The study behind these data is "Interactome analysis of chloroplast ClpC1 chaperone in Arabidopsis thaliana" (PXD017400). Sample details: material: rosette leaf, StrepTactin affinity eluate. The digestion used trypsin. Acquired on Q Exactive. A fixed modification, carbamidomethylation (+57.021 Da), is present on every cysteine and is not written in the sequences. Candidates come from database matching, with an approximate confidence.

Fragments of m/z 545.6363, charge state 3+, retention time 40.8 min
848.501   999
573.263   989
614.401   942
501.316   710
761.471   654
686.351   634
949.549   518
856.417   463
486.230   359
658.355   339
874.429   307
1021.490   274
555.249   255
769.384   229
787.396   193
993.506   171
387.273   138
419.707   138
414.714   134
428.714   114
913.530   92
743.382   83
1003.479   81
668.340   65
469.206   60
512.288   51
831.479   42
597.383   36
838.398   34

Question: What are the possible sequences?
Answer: RDVDSLTSFLNLVR (prob. 99%)

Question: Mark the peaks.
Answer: 848.501 = y7+, 573.263 = b5+, 614.401 = y5+, 501.316 = y4+, 761.471 = y6+, 686.351 = b6+, 949.549 = y8+, 856.417 = b8-H2O+, 486.230 = b4+, 658.355 = a6+, 874.429 = b8+, 1021.490 = b9+, 555.249 = b5-H2O+, 769.384 = b7-H2O+, 787.396 = b7+, 993.506 = a9+, 387.273 = y3+, 428.714 = b8-H2O++, 1003.479 = b9-H2O+, 668.340 = b6-H2O+, 469.206 = b4-NH3+, 831.479 = y7-NH3+

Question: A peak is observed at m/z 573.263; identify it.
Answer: m/z 573.263 corresponds to b5+, i.e. the first 5 residues (RDVDS), charge 1+.

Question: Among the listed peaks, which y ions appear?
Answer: y3, y4, y5, y6, y7 and y8.